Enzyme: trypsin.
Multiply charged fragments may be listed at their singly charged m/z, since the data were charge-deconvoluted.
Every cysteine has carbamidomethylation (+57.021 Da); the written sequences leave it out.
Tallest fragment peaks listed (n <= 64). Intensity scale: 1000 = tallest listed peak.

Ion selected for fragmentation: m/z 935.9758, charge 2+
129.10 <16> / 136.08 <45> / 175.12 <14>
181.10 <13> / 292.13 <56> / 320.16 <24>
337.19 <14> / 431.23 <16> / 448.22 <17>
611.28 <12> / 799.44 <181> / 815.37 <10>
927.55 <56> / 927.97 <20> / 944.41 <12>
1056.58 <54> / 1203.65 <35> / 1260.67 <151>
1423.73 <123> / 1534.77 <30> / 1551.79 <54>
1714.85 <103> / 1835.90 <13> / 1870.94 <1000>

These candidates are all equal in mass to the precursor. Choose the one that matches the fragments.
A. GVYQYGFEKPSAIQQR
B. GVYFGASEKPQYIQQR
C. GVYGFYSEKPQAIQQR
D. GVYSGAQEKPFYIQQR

Candidate A: GVYQYGFEKPSAIQQR. Per candidate, the matched b and y ions number 14 for A, 5 for B, 5 for C and 5 for D.

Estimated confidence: confident, 99%
Assigned peaks:
* 175.12 = y1+
* 431.23 = y3+
* 799.44 = y7+
* 1056.58 = y9+
* 1203.65 = y10+
* 1260.67 = y11+
* 1423.73 = y12+
* 1551.79 = y13+
* 1714.85 = y14+
* 320.16 = b3+
* 448.22 = b4+
* 611.28 = b5+
* 815.37 = b7+
* 944.41 = b8+
* 1534.77 = y13-NH3+
* 129.10 = a2+
* 1870.94 = p+
* 292.13 = int YQ
* 136.08 = imm. Y